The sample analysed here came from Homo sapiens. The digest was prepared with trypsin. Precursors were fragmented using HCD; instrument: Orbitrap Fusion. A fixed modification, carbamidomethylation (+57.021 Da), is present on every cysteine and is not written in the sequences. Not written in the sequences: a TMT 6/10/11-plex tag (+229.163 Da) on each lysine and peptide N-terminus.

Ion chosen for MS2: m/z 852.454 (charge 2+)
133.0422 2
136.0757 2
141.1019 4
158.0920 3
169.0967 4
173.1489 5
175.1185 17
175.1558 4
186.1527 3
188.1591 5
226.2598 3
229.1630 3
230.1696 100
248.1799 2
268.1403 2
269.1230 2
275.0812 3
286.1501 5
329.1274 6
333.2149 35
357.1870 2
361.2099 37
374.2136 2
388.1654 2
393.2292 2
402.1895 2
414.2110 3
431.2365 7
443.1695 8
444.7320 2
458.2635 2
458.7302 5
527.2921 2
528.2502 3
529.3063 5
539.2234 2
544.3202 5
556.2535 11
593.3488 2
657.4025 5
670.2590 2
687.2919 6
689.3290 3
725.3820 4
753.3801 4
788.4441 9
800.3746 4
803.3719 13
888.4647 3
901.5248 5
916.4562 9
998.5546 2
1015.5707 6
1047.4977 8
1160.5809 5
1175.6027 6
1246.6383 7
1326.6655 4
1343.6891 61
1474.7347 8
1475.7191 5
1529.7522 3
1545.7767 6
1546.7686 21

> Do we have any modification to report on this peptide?
No, there is none to report.

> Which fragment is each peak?
133.0422: Imm-C(cam) | 141.1019: internal PA-CO | 158.0920: y1-NH3 | 169.0967: internal PA | 175.1185: y1 | 230.1696: intact tag | 275.0812: internal CN | 286.1501: y2-NH3 | 329.1274: internal PAC | 333.2149: a1 | 357.1870: y3-NH3 | 361.2099: b1 | 374.2136: y3 | 388.1654: internal CNI | 414.2110: y4-NH3 | 431.2365: y4 | 443.1695: internal PACN | 458.2635: b2 | 527.2921: y5-NH3 | 544.3202: y5 | 556.2535: internal PACNI | 657.4025: y6 | 687.2919: internal PACNIM | 689.3290: b4 | 788.4441: y7 | 803.3719: b5 | 888.4647: a6 | 901.5248: y8 | 916.4562: b6 | 1015.5707: y9 | 1047.4977: b7 | 1160.5809: b8 | 1175.6027: y10 | 1246.6383: y11 | 1326.6655: y12-NH3 | 1343.6891: y12

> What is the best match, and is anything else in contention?
MPACNIMLLGAQR (almost certain, 99%)